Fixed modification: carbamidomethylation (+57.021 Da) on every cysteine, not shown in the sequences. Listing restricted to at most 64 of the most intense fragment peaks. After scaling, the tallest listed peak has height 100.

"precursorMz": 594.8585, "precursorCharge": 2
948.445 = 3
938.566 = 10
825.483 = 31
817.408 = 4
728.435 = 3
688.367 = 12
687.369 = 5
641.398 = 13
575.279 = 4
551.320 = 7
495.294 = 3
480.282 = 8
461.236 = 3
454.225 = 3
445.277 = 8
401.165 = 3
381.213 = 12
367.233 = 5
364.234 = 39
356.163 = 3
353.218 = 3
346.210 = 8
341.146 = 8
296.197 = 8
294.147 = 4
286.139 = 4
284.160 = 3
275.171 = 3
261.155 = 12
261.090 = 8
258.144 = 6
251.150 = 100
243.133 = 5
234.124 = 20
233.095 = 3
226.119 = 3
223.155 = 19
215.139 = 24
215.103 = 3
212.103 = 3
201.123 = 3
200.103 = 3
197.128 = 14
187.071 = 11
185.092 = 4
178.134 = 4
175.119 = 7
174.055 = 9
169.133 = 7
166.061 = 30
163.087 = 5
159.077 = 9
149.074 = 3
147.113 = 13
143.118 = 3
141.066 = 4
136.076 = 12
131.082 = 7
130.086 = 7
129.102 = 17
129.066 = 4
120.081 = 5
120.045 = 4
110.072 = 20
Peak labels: 147.113 [y1], 275.171 [y2], 346.210 [y3], 445.277 [y4], 641.398 [y6], 728.435 [y7], 825.483 [y8], 938.566 [y9], 251.150 [b2], 364.234 [b3], 129.102 [y1-H2O], 130.086 [y1-NH3], 258.144 [y2-NH3], 223.155 [a2], 169.133 [int(PV-CO)], 185.092 [int(PS)], 197.128 [int(PV)], 200.103 [int(AQ)], 284.160 [int(SPV)], 296.197 [int(PVV)], 367.233 [int(PVVA)], 381.213 [int(PSPV)], 480.282 [int(PSPVV)], 495.294 [int(PVVAQ)], 551.320 [int(PSPVVA)], 110.072 [imm H]
Potential peptides:
* IHLPSPVVAQK (99%)
Chemical formula: C55H93N15O14
Theoretical neutral mass: 1187.7026 Da
Explained intensity: 59%
Bonds covered: 8 of 10
Measured neutral mass: 1187.702 Da
Order not shown by the fragments: I1-H2, P6-V7

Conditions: The study's record names Spodoptera frugiperda and Trichoplusia ni. The sample: strain: Sf21; material: cells; extract: tryptic peptides, high pH reversed-phase prefractionated; method: MaxQuant Andromeda peak list, HCD FTMS. Digested with trypsin. The software merged each recognised isotope cluster into one peak at charge 1.